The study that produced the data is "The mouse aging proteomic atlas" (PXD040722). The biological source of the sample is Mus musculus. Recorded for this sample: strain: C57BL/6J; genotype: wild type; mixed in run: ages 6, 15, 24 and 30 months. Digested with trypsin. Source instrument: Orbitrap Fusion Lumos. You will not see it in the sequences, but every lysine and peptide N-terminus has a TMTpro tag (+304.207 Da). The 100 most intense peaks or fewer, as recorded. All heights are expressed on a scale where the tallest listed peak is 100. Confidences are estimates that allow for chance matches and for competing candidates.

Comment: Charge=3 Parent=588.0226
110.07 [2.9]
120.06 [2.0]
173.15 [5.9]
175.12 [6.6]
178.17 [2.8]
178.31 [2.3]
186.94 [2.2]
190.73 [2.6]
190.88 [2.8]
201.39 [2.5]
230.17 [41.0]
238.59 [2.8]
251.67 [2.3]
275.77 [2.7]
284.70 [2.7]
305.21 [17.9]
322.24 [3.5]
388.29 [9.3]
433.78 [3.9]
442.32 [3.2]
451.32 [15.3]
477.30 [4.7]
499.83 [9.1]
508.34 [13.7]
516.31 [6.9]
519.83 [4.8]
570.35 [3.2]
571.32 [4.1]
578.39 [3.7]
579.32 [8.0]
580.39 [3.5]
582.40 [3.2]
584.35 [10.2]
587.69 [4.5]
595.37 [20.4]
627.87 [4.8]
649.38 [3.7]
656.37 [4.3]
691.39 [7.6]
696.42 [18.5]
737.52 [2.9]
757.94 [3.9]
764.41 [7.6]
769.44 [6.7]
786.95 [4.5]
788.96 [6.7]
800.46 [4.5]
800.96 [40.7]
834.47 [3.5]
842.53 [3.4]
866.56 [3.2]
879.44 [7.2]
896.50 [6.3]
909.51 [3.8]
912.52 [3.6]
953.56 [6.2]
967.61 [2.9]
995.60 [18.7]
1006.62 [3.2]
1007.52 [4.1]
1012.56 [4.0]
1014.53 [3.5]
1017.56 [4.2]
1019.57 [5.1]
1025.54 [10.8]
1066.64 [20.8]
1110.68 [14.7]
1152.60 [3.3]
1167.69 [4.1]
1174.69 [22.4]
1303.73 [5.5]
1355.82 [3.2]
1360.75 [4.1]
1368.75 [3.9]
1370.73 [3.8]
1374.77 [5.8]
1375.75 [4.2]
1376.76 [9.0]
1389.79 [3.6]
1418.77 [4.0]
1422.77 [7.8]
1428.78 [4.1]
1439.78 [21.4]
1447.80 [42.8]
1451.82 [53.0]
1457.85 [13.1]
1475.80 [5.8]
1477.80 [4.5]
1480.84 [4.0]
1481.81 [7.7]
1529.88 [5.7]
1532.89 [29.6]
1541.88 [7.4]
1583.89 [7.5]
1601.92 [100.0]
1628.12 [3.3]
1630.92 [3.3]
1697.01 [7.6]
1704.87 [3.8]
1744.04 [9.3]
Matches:
1. KEEATSGK: very high, 99%
Theoretical neutral mass: 1761.0454 Da | Error: +0.3 ppm | Matched intensity: 20% | Bond coverage: 7 of 7 | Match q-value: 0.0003 | Measured neutral mass: 1761.046 Da | Order taken from the database: none
Assigned peaks:
y1	451.32
y2	508.34
y3	595.37
y4	696.42
y6	896.50
y7	1025.54
b1	737.52
b2	866.56
b2²⁺	433.78
b3	995.60
b4	1066.64
b5	1167.69
b5²⁺	584.35
b6²⁺	627.87
b7²⁺	656.37
y7-H2O	1007.52
a3	967.61
tag ion	305.21